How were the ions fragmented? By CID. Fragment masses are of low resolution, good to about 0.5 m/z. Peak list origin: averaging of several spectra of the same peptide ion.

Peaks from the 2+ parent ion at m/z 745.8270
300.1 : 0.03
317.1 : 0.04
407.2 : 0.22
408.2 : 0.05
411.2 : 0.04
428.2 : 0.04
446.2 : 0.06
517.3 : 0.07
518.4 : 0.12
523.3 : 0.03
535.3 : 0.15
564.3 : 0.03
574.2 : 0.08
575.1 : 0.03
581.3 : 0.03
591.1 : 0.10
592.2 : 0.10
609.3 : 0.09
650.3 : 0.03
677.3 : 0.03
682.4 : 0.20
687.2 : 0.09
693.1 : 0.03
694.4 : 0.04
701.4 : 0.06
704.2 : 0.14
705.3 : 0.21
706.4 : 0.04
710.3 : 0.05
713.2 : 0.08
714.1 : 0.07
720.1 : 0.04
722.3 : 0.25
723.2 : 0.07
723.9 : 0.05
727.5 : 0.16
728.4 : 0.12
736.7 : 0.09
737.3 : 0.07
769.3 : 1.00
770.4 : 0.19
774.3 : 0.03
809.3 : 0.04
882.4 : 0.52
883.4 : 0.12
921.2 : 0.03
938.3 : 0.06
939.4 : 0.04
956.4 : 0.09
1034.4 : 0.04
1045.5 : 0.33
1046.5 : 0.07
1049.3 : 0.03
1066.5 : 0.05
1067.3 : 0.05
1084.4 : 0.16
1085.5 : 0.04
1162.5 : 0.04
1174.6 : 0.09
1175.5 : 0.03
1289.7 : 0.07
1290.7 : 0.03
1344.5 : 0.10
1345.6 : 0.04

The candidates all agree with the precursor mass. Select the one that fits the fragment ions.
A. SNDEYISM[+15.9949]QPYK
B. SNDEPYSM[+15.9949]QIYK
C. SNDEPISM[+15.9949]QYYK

Answer: A

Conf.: 99%
Peak labels: 407.2 y3 | 535.3 y4 | 682.4 y5 | 769.3 y6 | 882.4 y7 | 1045.5 y8 | 523.3 y8(2+) | 1174.6 y9 | 1289.7 y10 | 317.1 b3 | 446.2 b4 | 609.3 b5 | 722.3 b6 | 809.3 b7 | 956.4 b8 | 1084.4 b9 | 1344.5 b11 | 517.3 y4-H2O | 300.1 b3-NH3 | 428.2 b4-H2O | 591.1 b5-H2O | 592.2 b5-NH3 | 704.2 b6-H2O | 705.3 b6-NH3 | 938.3 b8-H2O | 1066.5 b9-H2O | 581.3 a5 | 736.7 parent-H2O(2+) | 408.2 y3 13C | 706.4 b6-NH3 13C | 723.2 b6 13C | 770.4 y6 13C | 883.4 y7 13C | 1046.5 y8 13C | 1085.5 b9 13C | 1175.5 y9 13C | 1290.7 y10 13C | 1345.6 b11 13C